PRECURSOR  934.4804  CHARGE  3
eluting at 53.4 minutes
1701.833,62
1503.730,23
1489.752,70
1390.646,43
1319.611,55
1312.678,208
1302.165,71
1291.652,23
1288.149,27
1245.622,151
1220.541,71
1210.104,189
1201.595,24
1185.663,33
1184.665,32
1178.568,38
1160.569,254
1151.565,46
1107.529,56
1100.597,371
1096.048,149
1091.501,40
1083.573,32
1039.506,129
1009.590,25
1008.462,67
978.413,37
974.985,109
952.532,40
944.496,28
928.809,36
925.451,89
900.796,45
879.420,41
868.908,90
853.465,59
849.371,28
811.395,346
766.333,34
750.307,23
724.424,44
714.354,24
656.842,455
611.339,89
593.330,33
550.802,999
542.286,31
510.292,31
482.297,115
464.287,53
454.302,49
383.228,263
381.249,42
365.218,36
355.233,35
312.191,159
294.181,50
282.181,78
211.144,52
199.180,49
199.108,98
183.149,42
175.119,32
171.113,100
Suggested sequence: TPLAVELEVLDGHDPDPGRLLC[+57.0215]QTR, 99%
Modified residues: carbamidomethylation on C22
Formula: C120H197N35O40S
Calculated mass: 2800.4178 Da
Precursor mass error: +0.6 ppm
Intensity explained: 88%
Bond coverage: 15 of 24
Organism: Homo sapiens
Labelled peaks:
550.802	y9(2+)
656.842	y11(2+)
1100.597	y9
811.395	y14(2+)
383.228	b4
1160.569	y20(2+)
1312.678	y11
1210.104	y21(2+)
312.191	b3
1245.622	y22(2+)
1096.048	y19(2+)
1039.506	y18(2+)
482.297	b5
974.985	y17(2+)
171.113	a2
199.108	b2
868.908	y15(2+)
925.451	y16(2+)
611.339	b6
282.181	internal PLA
1302.165	y23(2+)
1489.752	b14
1701.833	b16
853.465	b8
464.287	b5-H2O
211.144	internal PL
294.181	b3-H2O
454.302	a5
1151.565	y20-H2O(2+)
900.796	y24(3+)
724.424	b7
183.149	internal PL-CO
381.249	internal PLAV
952.532	b9
928.809	prec-NH3(3+)
365.218	b4-H2O
355.233	a4
593.330	b6-H2O
175.119	y1
1083.573	y9-NH3
510.292	internal PLAVE
542.286	y9-NH3(2+)
1201.595	y21-NH3(2+)
714.354	y12(2+)

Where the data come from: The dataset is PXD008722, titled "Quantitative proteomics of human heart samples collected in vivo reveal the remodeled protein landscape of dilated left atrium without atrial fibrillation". The sample is from Homo sapiens. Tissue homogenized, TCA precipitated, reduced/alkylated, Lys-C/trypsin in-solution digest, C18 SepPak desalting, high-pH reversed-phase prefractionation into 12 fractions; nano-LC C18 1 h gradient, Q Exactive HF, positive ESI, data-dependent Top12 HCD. Experimental condition: material: right atrium biopsy; clinical group: mitral valve regurgitation; fraction: 7. The digestion used trypsin. Peptides were fragmented with HCD.